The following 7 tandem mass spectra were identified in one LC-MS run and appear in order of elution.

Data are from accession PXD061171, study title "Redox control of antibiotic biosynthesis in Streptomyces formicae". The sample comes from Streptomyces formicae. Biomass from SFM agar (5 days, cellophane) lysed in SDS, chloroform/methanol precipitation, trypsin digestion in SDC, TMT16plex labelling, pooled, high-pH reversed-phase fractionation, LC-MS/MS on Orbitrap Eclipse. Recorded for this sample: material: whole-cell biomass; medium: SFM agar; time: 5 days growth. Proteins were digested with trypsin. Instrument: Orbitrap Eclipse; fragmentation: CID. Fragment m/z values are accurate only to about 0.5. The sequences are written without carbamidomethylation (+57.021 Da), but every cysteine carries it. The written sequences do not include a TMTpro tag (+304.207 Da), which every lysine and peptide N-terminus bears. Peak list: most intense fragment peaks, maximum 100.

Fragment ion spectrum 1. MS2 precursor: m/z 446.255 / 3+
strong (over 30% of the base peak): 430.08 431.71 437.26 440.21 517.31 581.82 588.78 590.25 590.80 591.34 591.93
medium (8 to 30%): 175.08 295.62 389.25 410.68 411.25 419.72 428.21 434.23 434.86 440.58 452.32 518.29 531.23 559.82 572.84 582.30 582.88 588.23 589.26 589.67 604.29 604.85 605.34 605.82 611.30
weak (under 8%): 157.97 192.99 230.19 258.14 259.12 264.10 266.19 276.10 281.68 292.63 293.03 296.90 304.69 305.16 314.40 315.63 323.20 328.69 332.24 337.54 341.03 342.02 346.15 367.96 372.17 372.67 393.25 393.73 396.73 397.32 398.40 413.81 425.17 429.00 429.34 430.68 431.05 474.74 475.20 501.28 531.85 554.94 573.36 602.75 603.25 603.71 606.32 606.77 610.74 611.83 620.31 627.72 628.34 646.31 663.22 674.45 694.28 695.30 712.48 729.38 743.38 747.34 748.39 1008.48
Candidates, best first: {"ERTEQITR": "very strong, 99%"}
PTMs: only the fixed ones | Molecular formula: C49[13C]7H98N16[15N]2O19 | Share of listed intensity explained: 27%
Explained peaks:
y1	175.08
y2	276.10
y3	389.25
y4	517.31
y5	646.31
y6	747.34
y7++	452.32
b1	434.23
b2	590.25
b2++	295.62
b4++	410.68
b5++	474.74
b6++	531.23
b7++	581.82
y3-NH3	372.17
y5-H2O	628.34
y6-H2O	729.38
b7-H2O++	572.84
prec-H2O+++	440.21
y4 isotope	518.29
y6 isotope	748.39

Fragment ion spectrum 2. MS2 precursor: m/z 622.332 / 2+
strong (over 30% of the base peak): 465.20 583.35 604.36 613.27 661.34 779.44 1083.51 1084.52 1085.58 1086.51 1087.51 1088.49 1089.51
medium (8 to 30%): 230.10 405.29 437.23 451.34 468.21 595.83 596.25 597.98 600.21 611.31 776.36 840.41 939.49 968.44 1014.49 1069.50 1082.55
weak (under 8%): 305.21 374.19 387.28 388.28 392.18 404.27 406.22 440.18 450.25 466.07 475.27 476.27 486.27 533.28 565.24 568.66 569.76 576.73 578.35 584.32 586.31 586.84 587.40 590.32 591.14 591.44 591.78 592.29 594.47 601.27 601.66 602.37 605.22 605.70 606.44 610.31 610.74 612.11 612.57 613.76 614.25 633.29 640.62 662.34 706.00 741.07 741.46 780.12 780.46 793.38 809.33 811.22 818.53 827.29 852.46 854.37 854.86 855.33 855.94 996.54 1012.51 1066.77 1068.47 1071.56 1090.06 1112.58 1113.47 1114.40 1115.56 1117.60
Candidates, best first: {"YDGTVQTR": "very strong, 99%"}
PTMs: only the fixed ones | Molecular formula: C47[13C]7H87N13[15N]2O18 | Share of listed intensity explained: 25%
Explained peaks:
y3	404.27
y5	604.36
y6	661.34
y7	776.36
b1	468.21
b2	583.35
b4	741.46
b5	840.41
b6	968.44
b7	1069.50
y4-NH3	486.27
y5-H2O	586.31
b2-H2O	565.24
a1	440.18
prec-H2O++	613.27
b2 isotope	584.32
y5 isotope	605.22
y6 isotope	662.34

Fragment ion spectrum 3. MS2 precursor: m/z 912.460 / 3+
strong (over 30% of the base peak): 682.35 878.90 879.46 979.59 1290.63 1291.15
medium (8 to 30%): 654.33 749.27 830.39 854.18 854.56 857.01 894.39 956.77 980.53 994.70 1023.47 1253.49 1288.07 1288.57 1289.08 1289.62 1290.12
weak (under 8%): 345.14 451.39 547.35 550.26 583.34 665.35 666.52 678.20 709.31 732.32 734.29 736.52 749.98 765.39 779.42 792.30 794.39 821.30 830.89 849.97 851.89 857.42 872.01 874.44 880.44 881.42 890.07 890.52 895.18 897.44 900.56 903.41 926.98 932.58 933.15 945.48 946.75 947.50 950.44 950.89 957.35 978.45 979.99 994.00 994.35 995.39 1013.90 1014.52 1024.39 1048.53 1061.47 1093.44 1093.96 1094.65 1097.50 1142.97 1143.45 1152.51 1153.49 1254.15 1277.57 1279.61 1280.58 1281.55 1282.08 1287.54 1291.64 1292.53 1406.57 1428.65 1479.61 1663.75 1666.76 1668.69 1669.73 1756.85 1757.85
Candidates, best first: {"STSEAQDEFEGRDAATGEVK": "very strong, 99%"}
PTMs: only the fixed ones | Molecular formula: C102[13C]14H185N27[15N]4O44 | Share of listed intensity explained: 32%
Explained peaks:
y1	451.39
y2	550.26
y4	736.52
y7	979.59
y8	1094.65
y10++	654.33
y13++	857.01
y15++	978.45
b4	709.31
b7	1023.47
b8	1152.51
b10	1428.65
b13	1756.85
b13++	878.90
y10-H2O	1289.62
y10-NH3	1290.63
b9-H2O	1281.55
b7 isotope	1024.39
b8 isotope	1153.49
b13 isotope	1757.85

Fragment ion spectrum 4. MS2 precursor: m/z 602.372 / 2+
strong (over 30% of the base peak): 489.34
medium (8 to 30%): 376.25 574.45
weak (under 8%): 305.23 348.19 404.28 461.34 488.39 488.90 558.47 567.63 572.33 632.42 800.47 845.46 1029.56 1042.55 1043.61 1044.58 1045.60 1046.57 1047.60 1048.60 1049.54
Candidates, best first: {"VVEVNLAR": "strong, 90%"}
PTMs: only the fixed ones | Molecular formula: C47[13C]7H95N13[15N]2O15 | Share of listed intensity explained: 14%
Explained peaks:
y5	572.33
y7	800.47
b1	404.28
b3	632.42
b5	845.46
b7	1029.56
a1	376.25

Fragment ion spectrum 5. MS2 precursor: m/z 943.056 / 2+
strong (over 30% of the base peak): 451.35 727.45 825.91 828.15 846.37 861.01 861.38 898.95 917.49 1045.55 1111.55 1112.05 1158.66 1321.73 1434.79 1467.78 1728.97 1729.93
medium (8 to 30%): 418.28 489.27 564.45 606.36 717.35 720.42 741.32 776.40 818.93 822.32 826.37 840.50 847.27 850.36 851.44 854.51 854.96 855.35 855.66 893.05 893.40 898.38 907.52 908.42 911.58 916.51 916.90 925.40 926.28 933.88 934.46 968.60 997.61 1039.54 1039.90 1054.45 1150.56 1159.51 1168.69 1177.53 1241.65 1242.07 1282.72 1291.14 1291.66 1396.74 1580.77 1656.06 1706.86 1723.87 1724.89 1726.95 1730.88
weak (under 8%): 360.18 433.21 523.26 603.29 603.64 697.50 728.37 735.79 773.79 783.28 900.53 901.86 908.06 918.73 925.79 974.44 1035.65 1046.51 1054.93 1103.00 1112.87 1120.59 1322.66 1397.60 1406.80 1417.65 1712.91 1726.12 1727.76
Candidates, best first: {"LANNEAGAIYLK": "very strong, 99%"}
PTMs: only the fixed ones | Molecular formula: C73[13C]14H143N17[15N]4O24 | Share of listed intensity explained: 38%
Explained peaks:
y1	451.35
y2	564.45
y3	727.45
y4	840.50
y5	911.58
y6	968.60
y7	1039.54
y8	1168.69
y9	1282.72
y10	1396.74
y11	1467.78
b1	418.28
b2	489.27
b3	603.29
b4	717.35
b5	846.37
b6	917.49
b7	974.44
b8	1045.55
b9	1158.66
b10	1321.73
b11	1434.79
y1-H2O	433.21
b6-NH3	900.53
b11-NH3	1417.65
a11	1406.80
prec-H2O++	933.88
y3 isotope	728.37
b5 isotope	847.27
b8 isotope	1046.51
b9 isotope	1159.51
b10 isotope	1322.66
y10 isotope	1397.60

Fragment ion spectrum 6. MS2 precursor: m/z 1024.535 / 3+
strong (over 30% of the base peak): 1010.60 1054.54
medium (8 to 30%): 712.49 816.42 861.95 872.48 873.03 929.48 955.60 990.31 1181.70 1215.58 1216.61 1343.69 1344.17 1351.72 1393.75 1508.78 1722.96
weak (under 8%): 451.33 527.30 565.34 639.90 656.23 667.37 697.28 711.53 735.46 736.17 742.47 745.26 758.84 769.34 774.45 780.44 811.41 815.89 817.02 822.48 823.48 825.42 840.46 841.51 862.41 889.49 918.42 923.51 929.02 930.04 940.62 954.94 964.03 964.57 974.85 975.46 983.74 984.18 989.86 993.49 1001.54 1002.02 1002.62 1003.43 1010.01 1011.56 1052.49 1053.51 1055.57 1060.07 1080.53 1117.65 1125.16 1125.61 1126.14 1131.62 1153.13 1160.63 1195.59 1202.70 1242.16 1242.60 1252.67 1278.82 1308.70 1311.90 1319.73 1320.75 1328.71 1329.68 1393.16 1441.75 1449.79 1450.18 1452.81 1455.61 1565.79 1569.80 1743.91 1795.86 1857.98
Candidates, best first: {"IEENVLEANDGAALIYETSYNAVIR": "strong, 90%"}
PTMs: only the fixed ones | Molecular formula: C129[13C]7H216N32[15N]2O46 | Share of listed intensity explained: 29%
Explained peaks:
y6	735.46
y7	822.48
y8	923.51
y9	1052.49
y10	1215.58
y11	1328.71
y12	1441.75
b5	889.49
b6	1002.62
b7	1131.62
b8	1202.70
b13++	816.42
b14	1743.91
b15++	929.48
b16++	1010.60
y12-H2O++	712.49
b14++ or b5-NH3	872.48
y7 isotope	823.48
y9 isotope	1053.51
y11 isotope	1329.68

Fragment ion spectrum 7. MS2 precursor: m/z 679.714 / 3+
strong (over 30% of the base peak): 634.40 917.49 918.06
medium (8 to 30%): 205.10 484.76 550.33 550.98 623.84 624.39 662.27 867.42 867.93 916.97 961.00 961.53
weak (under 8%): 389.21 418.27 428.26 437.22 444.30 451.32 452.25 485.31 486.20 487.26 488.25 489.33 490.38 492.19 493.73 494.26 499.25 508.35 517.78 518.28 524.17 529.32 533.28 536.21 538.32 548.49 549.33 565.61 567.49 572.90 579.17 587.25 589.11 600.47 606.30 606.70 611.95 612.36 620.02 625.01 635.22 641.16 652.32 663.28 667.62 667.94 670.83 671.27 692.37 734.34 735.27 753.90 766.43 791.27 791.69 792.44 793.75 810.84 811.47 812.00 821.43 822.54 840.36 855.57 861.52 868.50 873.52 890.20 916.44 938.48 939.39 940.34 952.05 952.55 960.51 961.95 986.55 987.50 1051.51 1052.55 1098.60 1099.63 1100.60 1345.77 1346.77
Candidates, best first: {"IAPGETLIFVCDLVSV": "strong, 90%"}
PTMs: only the fixed ones | Molecular formula: C87[13C]7H154N18[15N]2O27S | Share of listed intensity explained: 35%
Explained peaks:
y2	205.10
y6	692.37
y8	938.48
y9	1051.51
b1	418.27
b2	489.33
b6	873.52
b7	986.55
b8	1099.63
b8++	550.33
b9++	623.84
b10	1345.77
b13++	867.93
b14++	917.49
b15++	961.00
b6-H2O	855.57
b7 isotope	987.50
b8 isotope	1100.60
b10 isotope	1346.77